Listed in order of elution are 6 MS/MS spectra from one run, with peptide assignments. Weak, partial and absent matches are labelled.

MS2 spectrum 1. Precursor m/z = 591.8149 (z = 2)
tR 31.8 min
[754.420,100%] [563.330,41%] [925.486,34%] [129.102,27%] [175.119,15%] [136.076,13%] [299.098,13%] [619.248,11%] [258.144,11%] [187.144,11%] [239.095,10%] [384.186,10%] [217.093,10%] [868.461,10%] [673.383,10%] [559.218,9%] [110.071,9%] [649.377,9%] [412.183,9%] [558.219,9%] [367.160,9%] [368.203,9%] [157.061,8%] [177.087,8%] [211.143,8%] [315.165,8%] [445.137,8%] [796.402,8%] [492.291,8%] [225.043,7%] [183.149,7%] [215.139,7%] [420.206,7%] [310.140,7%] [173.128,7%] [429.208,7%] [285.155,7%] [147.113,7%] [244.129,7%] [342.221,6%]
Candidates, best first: {"SGLGNPNRPIAS": 0.85, "none of these": 0.15}
Theoretical neutral mass: 1181.6153 Da
Protein match: Heat shock protein (A0A0F7SVV0)
Neutral mass: 1181.615 Da
Stretches of unproven order: S1-L3, P6-R8, P9-I10, A11-S12
Peak annotations:
[754.420,100%][y7] [563.330,41%][none] [925.486,34%][y9] [129.102,27%][none] [175.119,15%][none] [136.076,13%][none] [299.098,13%][none] [619.248,11%][none] [258.144,11%][b3] [187.144,11%][none] [239.095,10%][none] [384.186,10%][none] [217.093,10%][none] [868.461,10%][y8] [673.383,10%][none] [559.218,9%][none] [110.071,9%][none] [649.377,9%][PNRPIA internal] [412.183,9%][b5-NH3] [558.219,9%][none] [367.160,9%][none] [368.203,9%][PNR internal] [157.061,8%][none] [177.087,8%][y2] [211.143,8%][none] [315.165,8%][b4] [445.137,8%][none] [796.402,8%][b8] [492.291,8%][none] [225.043,7%][none] [183.149,7%][none] [215.139,7%][none] [420.206,7%][none] [310.140,7%][none] [173.128,7%][none] [429.208,7%][b5] [285.155,7%][LGN internal] [147.113,7%][none] [244.129,7%][none] [342.221,6%][none]

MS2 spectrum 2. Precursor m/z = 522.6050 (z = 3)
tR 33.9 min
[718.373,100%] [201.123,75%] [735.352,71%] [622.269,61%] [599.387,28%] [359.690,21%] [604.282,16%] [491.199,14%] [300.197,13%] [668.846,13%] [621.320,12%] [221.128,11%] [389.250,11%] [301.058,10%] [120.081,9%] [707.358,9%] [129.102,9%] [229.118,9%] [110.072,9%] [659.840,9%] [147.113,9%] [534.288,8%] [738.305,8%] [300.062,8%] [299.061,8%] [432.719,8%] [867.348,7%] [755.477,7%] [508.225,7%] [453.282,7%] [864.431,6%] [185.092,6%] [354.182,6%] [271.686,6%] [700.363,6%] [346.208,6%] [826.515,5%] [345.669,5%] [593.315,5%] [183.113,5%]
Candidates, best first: {"DLEEDHAGVPLK(gg)K via the M+1 peak": 0.99}
Theoretical neutral mass: 1563.7893 Da
Protein match: Elongation factor 2 (A0A0F7SHF5)
Neutral mass: 1564.793 Da (M+1 peak)
Stretches of unproven order: D1-L2, E3-H6, P10-L11
Peak annotations:
[718.373,100%][none] [201.123,75%][a2] [735.352,71%][none] [622.269,61%][none] [599.387,28%][y4] [359.690,21%][none] [604.282,16%][none] [491.199,14%][none] [300.197,13%][y4++] [668.846,13%][y11++] [621.320,12%][none] [221.128,11%][none] [389.250,11%][y2] [301.058,10%][none] [120.081,9%][none] [707.358,9%][none] [129.102,9%][y1-H2O] [229.118,9%][b2] [110.072,9%][immonium H] [659.840,9%][y11-H2O++] [147.113,9%][y1] [534.288,8%][none] [738.305,8%][none] [300.062,8%][none] [299.061,8%][none] [432.719,8%][none] [867.348,7%][b8] [755.477,7%][y6] [508.225,7%][none] [453.282,7%][PLK(gg) internal] [864.431,6%][none] [185.092,6%][none] [354.182,6%][none] [271.686,6%][none] [700.363,6%][none] [346.208,6%][none] [826.515,5%][y7] [345.669,5%][none] [593.315,5%][none] [183.113,5%][none]

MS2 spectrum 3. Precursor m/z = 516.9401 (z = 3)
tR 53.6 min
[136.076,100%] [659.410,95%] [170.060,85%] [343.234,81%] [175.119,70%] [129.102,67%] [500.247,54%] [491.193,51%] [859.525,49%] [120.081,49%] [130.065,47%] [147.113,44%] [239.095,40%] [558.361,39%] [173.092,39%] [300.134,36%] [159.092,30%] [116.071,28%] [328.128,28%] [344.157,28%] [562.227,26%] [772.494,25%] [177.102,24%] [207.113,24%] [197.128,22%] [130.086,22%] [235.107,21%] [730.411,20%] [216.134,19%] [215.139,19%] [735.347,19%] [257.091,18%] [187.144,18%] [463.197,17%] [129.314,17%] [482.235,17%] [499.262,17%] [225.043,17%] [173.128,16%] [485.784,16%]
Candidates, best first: no confident match
Neutral mass: 1547.798 Da

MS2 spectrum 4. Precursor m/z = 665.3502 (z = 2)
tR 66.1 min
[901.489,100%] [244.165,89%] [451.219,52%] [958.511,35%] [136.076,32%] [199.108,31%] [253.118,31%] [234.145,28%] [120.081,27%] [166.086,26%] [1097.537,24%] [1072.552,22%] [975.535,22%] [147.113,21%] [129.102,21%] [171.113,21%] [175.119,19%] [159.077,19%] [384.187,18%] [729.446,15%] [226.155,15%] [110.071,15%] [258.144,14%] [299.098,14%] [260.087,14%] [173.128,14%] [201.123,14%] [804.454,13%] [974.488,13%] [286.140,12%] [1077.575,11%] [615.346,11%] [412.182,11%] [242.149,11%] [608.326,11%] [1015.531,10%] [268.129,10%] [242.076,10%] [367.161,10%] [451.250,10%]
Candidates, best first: {"SGLGNPNRPIASF": 0.90}
Theoretical neutral mass: 1328.6837 Da
Protein match: Heat shock protein (A0A0F7SVV0)
Neutral mass: 1328.686 Da
Stretches of unproven order: S1-L3, P6-A11
Peak annotations:
[901.489,100%][y8] [244.165,89%][none] [451.219,52%][none] [958.511,35%][none] [136.076,32%][none] [199.108,31%][none] [253.118,31%][y2] [234.145,28%][none] [120.081,27%][immonium F] [166.086,26%][y1] [1097.537,24%][none] [1072.552,22%][y10] [975.535,22%][none] [147.113,21%][none] [129.102,21%][none] [171.113,21%][none] [175.119,19%][none] [159.077,19%][none] [384.187,18%][none] [729.446,15%][none] [226.155,15%][none] [110.071,15%][none] [258.144,14%][b3] [299.098,14%][none] [260.087,14%][none] [173.128,14%][none] [201.123,14%][none] [804.454,13%][none] [974.488,13%][none] [286.140,12%][none] [1077.575,11%][b11] [615.346,11%][none] [412.182,11%][b5-NH3] [242.149,11%][none] [608.326,11%][none] [1015.531,10%][y9] [268.129,10%][none] [242.076,10%][none] [367.161,10%][none] [451.250,10%][y8++]

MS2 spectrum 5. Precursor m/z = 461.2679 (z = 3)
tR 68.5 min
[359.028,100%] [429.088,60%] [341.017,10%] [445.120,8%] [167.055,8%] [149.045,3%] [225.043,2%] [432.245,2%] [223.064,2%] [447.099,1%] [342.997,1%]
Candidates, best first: {"LLAHAMLSIPSTK": 0.40, "none of these": 0.60}
Neutral mass: 1380.782 Da
Peak annotations:
[359.028,100%][none] [429.088,60%][none] [341.017,10%][none] [445.120,8%][none] [167.055,8%][none] [149.045,3%][none] [225.043,2%][none] [432.245,2%][y4] [223.064,2%][none] [447.099,1%][none] [342.997,1%][none]

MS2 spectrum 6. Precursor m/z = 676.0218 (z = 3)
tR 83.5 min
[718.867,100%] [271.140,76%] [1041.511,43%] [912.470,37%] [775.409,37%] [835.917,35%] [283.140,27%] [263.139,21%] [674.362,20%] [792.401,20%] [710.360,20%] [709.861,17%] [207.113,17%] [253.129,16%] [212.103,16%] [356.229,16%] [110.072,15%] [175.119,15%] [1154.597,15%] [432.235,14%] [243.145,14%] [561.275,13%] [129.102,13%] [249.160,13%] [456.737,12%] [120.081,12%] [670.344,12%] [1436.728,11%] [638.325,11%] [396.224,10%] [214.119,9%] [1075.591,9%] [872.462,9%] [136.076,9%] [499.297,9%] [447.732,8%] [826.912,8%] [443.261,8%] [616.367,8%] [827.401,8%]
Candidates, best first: {"LK(gg)SFPNAIEHTIEWAR": 0.99}
Theoretical neutral mass: 2025.0432 Da
Protein match: Ubiquitin-activating enzyme E1 1 (A0A0F7SY68)
Neutral mass: 2025.044 Da
Stretches of unproven order: N6-A7, W14-A15
Peak annotations:
[718.867,100%][y12++] [271.140,76%][none] [1041.511,43%][y8] [912.470,37%][y7] [775.409,37%][y6] [835.917,35%][y14++] [283.140,27%][PNA internal] [263.139,21%][none] [674.362,20%][y5] [792.401,20%][y13++] [710.360,20%][y12-NH3++] [709.861,17%][y12-H2O++] [207.113,17%][none] [253.129,16%][none] [212.103,16%][PN internal] [356.229,16%][b2] [110.072,15%][immonium H] [175.119,15%][y1] [1154.597,15%][y9] [432.235,14%][y3] [243.145,14%][none] [561.275,13%][y4] [129.102,13%][none] [249.160,13%][none] [456.737,12%][y7++] [120.081,12%][immonium F] [670.344,12%][y11++] [1436.728,11%][y12] [638.325,11%][y15+++] [396.224,10%][PNAI internal] [214.119,9%][none] [1075.591,9%][none] [872.462,9%][b7] [136.076,9%][none] [499.297,9%][none] [447.732,8%][y7-H2O++] [826.912,8%][y14-H2O++] [443.261,8%][b3] [616.367,8%][none] [827.401,8%][y14-NH3++]

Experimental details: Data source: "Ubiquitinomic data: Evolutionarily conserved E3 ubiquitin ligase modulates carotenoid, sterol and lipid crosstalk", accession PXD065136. The material is from Phaffia rhodozyma. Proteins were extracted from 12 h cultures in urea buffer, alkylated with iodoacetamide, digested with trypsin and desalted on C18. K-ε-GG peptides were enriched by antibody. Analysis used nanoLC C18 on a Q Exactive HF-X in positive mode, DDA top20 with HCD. Recorded for this sample: strain: CBS 6938; genotype: wild type; material: cells; time: 12 h culture; extract: K-ε-GG ubiquitin remnant peptide enrichment. The proteins had been digested by trypsin. Measured on Q Exactive HF-X (HCD).